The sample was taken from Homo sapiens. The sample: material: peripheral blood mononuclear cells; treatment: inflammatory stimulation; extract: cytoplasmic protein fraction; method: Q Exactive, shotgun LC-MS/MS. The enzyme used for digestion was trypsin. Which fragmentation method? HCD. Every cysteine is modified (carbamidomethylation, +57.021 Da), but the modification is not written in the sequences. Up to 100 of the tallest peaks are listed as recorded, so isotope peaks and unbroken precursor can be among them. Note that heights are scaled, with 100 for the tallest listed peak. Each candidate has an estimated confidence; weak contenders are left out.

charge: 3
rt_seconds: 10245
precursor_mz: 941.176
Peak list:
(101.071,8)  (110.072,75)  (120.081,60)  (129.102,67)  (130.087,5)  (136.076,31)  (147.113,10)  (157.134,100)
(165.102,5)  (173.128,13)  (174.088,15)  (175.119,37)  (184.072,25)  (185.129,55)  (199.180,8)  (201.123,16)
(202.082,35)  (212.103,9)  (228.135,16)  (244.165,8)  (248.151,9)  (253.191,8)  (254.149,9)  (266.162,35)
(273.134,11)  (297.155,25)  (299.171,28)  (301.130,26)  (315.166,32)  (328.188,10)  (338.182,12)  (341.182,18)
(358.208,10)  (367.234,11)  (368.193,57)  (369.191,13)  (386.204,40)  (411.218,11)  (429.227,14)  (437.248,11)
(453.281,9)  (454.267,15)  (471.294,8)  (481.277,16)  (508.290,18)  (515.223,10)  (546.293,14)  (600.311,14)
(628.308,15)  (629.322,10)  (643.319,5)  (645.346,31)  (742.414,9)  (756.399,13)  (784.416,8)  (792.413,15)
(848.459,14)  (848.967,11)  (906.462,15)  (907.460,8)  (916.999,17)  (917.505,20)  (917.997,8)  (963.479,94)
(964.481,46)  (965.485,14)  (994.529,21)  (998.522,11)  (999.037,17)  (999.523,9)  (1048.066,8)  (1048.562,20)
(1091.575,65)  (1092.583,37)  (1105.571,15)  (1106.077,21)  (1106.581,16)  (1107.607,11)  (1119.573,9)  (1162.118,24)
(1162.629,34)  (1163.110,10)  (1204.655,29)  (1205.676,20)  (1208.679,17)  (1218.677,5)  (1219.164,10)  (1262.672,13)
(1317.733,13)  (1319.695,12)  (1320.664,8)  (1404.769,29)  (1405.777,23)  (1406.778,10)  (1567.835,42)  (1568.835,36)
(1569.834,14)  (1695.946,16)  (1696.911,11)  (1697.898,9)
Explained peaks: y1 (175.119); y2 (338.182); y3 (437.248); y4 (508.290); y5 (645.346); y6 (792.413); y7 (906.462); y8 (963.479); y9 (1091.575); y9^2+ (546.293); y10 (1204.655); y11 (1317.733); y12 (1404.769); y13 (1567.835); y13^2+ (784.416); y14 (1695.946); y14^2+ (848.459); y15^2+ (916.999); y16^2+ (998.522); y17^2+ (1048.066); y18^2+ (1105.571); y19^2+ (1162.118); y20^2+ (1218.677); b2 (185.129); b3 (299.171); b4 (386.204); y5-NH3 (628.308); b4-H2O (368.193); b5-H2O (481.277); a2 (157.134); a4 (358.208); int. SI-CO (173.128); int. NS-CO (174.088); int. NS-H2O (184.072); int. SI (201.123); int. NS (202.082); int. LN (228.135); int. HK (266.162); int. YH-CO (273.134); int. LNS-H2O (297.155); int. YH (301.130); int. LNS (315.166); int. IDV (328.188); int. YHK (429.227); int. DVYH (515.223); immonium H (110.072); immonium F (120.081); immonium Y (136.076); y14^2+ M+1 (848.967); y7 M+1 (907.460); y15^2+ M+1 (917.505); y8 M+1 (964.481); y8 M+2 (965.485); y17^2+ M+1 (1048.562); y9 M+1 (1092.583); y18^2+ M+1 (1106.077); y18^2+ M+2 (1106.581); y19^2+ M+1 (1162.629); y12 M+1 (1405.777); y12 M+2 (1406.778); y13 M+1 (1568.835); y13 M+2 (1569.834)
Ranking: {"ALNSIIDVYHKYSLIKGNFHAVYR": "near certain"}
Modified residues: none; Elemental formula: C132H201N35O34; Share of listed intensity explained: 78%; Backbone bonds with an ion: 22 of 23; Protein: Protein S100-A8 (S100A8, P05109); Species: Homo sapiens